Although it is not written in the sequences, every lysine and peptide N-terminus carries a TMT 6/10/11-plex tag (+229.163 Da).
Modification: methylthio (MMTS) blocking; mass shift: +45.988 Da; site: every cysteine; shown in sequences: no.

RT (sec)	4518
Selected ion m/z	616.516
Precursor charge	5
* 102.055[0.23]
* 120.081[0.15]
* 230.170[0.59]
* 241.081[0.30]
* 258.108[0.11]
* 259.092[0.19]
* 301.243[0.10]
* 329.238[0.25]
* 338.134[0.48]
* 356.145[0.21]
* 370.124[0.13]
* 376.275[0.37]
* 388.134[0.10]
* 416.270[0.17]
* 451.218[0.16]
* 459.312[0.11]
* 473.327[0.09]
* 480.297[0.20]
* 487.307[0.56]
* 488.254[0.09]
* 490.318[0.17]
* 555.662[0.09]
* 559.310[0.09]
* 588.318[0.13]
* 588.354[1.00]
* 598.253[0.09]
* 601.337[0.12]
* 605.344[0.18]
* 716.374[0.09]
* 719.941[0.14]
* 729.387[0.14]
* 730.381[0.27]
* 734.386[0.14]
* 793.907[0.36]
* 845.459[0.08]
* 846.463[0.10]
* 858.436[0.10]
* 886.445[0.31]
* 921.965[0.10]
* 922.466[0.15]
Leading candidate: ELEEISERLEEAGGATSAQVEMNK (0.90)
Elemental formula: C123[13C]8H218N32[15N]2O48S
Theoretical neutral mass: 3077.5593 Da
Intensity explained: 35%
Cleavages seen: 8 of 23
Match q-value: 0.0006
Source protein: Myosin-8 (Myh8, P13542)
Observed mass: 3077.544 Da
Peak assignments: 102.055: imm(E), 230.170: intact tag, 258.108: internal EAG, 376.275: y1, 490.318: y2, 601.337: b3, 729.387: b10^2, 730.381: b4, 793.907: b11^2, 886.445: b14^2, 921.965: b15^2, 922.466: b15^2+i

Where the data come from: The sample under study is from Mus musculus. Sample details: strain: C57BL/6J; material: quadriceps muscle; extract: TiO2 phosphopeptide enrichment (acetyl-lysine flow-through); sex: female; mixed groups: young, aged, aged + Corylin, pooled reference. Cleavage enzyme: trypsin. The peptides were measured on Orbitrap Fusion Lumos.